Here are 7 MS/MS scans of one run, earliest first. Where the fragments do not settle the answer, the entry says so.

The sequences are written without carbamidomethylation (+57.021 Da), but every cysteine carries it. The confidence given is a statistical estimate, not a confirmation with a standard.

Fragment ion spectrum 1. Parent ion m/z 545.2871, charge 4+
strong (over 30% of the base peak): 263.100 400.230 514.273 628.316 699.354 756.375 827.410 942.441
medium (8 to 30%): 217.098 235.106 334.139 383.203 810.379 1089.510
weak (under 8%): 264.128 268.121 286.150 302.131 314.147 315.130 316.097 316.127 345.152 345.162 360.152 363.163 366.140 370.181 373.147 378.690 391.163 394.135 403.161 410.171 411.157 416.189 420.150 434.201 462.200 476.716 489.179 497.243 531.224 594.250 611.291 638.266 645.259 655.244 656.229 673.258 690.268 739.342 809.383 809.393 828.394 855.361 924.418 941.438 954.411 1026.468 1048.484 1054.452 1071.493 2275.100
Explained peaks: no assignments
Hits: not identified

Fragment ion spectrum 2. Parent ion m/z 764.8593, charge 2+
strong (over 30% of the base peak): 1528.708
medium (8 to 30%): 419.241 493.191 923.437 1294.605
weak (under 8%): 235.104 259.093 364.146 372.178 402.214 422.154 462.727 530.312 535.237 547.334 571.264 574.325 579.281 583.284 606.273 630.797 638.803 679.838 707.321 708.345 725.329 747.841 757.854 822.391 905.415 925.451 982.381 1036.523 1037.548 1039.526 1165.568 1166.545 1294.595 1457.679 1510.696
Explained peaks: no assignments
Hits: no confident match

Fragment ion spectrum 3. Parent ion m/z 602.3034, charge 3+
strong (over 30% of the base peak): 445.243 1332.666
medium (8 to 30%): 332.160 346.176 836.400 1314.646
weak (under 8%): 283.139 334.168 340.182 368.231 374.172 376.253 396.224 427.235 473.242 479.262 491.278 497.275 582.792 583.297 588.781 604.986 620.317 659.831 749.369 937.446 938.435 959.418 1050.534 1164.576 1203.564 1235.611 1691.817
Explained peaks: no assignments
Hits: unknown

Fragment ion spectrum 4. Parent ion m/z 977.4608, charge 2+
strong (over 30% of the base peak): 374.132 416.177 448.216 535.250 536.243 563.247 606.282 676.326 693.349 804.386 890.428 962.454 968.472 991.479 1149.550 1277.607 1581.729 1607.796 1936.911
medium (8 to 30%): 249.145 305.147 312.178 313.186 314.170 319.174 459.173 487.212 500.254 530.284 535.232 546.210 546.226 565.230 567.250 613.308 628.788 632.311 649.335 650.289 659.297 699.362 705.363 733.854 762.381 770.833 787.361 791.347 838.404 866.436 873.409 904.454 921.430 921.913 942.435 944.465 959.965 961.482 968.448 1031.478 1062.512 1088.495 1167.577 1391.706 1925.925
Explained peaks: no assignments
Hits: unassigned
Seems to contain ions of: ATDQFLQSASLNAASESGR, charge 2, m/z 976.97; its peaks: 319.174 is y3 | 416.177 is b4 | 448.216 is y4 | 535.250 is y5 | 563.247 is b5 | 606.282 is y6 | 676.326 is b6 | 804.386 is b7 | 904.454 is y9 | 962.454 is b9 | 991.479 is y10 | 1062.512 is y11 | 1149.550 is y12 | 1277.607 is y13

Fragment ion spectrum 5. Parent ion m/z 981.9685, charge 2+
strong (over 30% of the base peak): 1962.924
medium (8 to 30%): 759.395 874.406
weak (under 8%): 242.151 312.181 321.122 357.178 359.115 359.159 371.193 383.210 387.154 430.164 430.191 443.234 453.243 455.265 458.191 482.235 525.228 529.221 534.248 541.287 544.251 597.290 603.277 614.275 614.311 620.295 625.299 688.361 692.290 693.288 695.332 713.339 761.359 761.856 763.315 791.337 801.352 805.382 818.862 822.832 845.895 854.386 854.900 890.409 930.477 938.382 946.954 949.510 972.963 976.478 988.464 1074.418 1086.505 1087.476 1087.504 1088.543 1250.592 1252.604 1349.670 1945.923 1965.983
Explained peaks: no assignments
Hits: unknown

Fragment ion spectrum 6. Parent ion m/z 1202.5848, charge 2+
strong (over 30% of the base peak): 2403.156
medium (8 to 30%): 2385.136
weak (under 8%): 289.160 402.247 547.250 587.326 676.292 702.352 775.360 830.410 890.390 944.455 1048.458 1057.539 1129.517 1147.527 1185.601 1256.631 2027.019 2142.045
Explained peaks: no assignments
Hits: unidentified
Seems to contain ions of: NFDGLEVDGTVAQINQDGQLNR, charge 2, m/z 1202.08; its peaks: 289.160 is y2 | 402.247 is y3 | 547.250 is b5 | 587.326 is y5 | 676.292 is b6 | 702.352 is y6 | 775.360 is b7 | 830.410 is y7 | 890.390 is b8 | 944.455 is y8 | 1048.458 is b10 | 1057.539 is y9 | 1147.527 is b11 | 1185.601 is y10 | 1256.631 is y11 | 2027.019 is y19 | 2142.045 is y20

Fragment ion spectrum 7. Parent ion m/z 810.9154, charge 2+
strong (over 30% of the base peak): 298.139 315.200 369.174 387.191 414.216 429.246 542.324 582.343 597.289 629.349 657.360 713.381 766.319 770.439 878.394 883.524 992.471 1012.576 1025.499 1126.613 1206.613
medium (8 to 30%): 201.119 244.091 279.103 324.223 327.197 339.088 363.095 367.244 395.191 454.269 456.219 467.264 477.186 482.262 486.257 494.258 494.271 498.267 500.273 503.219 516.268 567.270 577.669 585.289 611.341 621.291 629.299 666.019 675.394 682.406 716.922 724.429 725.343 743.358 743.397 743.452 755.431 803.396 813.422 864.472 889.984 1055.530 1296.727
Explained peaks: 766.319 is y7 | 992.471 is y9 +LI | 1206.613 is y11 +TL | 516.268 is b5 | 629.349 is b6 +L | 298.139 is b3-H2O | 611.341 is b6-H2O | 724.429 is b7-H2O
Hits: {"DTVVTLLIDNSGSMR": "50%"}

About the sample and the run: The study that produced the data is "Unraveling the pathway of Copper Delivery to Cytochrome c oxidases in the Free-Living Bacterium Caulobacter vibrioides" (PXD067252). The sample was obtained from Caulobacter vibrioides NA1000. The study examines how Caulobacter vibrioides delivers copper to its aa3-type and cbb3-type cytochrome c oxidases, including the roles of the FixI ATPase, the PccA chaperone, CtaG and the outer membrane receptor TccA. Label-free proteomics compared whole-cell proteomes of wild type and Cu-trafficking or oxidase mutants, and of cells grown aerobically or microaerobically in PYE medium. Conditions of this sample: strain: NA1000; material: whole cells. Cleaved with trypsin. Mass spectrometer used: timsTOF Pro.